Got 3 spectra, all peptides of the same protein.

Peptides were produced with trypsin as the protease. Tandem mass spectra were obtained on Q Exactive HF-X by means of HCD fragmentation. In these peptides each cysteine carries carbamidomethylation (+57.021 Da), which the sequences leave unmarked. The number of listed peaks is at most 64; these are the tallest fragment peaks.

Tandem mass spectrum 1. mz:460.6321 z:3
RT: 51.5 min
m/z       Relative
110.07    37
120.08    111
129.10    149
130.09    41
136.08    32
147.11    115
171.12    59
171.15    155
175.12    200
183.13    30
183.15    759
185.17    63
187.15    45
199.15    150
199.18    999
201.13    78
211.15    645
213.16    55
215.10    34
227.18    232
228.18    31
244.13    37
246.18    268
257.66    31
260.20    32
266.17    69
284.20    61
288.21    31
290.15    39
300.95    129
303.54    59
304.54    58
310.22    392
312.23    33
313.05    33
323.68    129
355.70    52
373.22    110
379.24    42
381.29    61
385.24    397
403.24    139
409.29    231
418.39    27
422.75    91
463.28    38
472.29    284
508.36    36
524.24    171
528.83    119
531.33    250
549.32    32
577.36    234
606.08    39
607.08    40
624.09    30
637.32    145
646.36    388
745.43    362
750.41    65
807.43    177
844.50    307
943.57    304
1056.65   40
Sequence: LIPIVVVN[Deamidated]KIDR
Assignment confidence: 99%
Peak assignments:
- y1, 175.12
- y2, 290.15
- y3, 403.24
- y4, 531.33
- y4++, 266.17
- y5, 646.36
- y5++, 323.68
- y6, 745.43
- y6++, 373.22
- y7, 844.50
- y7++, 422.75
- y8, 943.57
- y8++, 472.29
- y9, 1056.65
- y9++, 528.83
- y10++, 577.36
- y10+++, 385.24
- b2, 227.18
- y4-NH3++, 257.66
- y8-H2O++, 463.28
- a2, 199.18
- int IP-CO, 183.15
- int IV-CO, 185.17
- int IP, 211.15
- int IV, 213.16
- int VN[Deamidated], 215.10
- int N[Deamidated]K, 244.13
- int PIV, 310.22
- int IVV, 312.23
- int PIVV, 409.29
- int PIVVV, 508.36

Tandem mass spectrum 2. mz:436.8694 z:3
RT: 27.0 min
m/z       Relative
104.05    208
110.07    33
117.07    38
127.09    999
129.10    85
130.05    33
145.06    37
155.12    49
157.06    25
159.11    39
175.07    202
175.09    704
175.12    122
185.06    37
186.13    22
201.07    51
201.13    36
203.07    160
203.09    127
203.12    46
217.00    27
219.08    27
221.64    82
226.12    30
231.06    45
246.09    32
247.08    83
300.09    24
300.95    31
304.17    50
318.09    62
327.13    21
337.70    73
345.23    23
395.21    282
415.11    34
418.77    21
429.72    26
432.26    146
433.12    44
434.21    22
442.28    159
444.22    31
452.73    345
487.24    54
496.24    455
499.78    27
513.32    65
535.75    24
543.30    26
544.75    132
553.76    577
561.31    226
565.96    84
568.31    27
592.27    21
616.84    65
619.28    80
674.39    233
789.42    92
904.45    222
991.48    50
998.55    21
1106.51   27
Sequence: AMDSN[Deamidated]DIEKER
Assignment confidence: 99%
Peak assignments:
- y1, 175.12
- y2, 304.17
- y3, 432.26
- y4, 561.31
- y5, 674.39
- y5++, 337.70
- y6, 789.42
- y6++, 395.21
- y7, 904.45
- y7++, 452.73
- y8, 991.48
- y8++, 496.24
- y9, 1106.51
- y9++, 553.76
- y10++, 619.28
- b2, 203.09
- y4-H2O, 543.30
- y7-NH3++, 444.22
- y8-H2O++, 487.24
- y9-H2O++, 544.75
- a2, 175.09
- int DS-CO, 175.07
- int DS-H2O, 185.06
- int DS, 203.07
- int MD-CO, 219.08
- int N[Deamidated]D, 231.06
- int MD, 247.08
- int DSN[Deamidated]D, 433.12
- Imm-M, 104.05

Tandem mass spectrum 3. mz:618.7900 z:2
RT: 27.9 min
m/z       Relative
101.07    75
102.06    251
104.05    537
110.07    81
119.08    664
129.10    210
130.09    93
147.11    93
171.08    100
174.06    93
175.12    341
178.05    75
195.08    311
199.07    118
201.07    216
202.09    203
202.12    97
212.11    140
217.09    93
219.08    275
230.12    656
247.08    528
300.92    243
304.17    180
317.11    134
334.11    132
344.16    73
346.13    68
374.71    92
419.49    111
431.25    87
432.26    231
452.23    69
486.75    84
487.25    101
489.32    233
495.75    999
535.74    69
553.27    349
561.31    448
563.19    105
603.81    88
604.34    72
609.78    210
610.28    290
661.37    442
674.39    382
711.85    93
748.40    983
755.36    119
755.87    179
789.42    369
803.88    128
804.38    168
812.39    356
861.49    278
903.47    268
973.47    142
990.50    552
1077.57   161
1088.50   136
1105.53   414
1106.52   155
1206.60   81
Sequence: MDSNDIEKER
Assignment confidence: 99%
Peak assignments:
- y1, 175.12
- y2, 304.17
- y3, 432.26
- y4, 561.31
- y5, 674.39
- y6, 789.42
- y7, 903.47
- y7++, 452.23
- y8, 990.50
- y8++, 495.75
- y9, 1105.53
- y9++, 553.27
- b2, 247.08
- b3, 334.11
- b5, 563.19
- y8-NH3, 973.47
- y8-H2O++, 486.75
- y9-NH3, 1088.50
- a2, 219.08
- parent-H2O++, 609.78
- parent-NH3++, 610.28
- int SN, 202.09
- int DSN, 317.11
- Imm-E, 102.06
- Imm-M, 104.05
- y8-H2O++ M+1, 487.25

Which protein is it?
Large ribosomal subunit assembly factor BipA (typA, A0A2R8A0V0, Carnobacterium divergens).

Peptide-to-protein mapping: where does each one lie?
AMDSNDIEKER (44-54), MDSNDIEKER (45-54), LIPIVVVNKIDR (123-134).

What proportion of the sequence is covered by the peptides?
4% of the protein: 23 of 614 residues.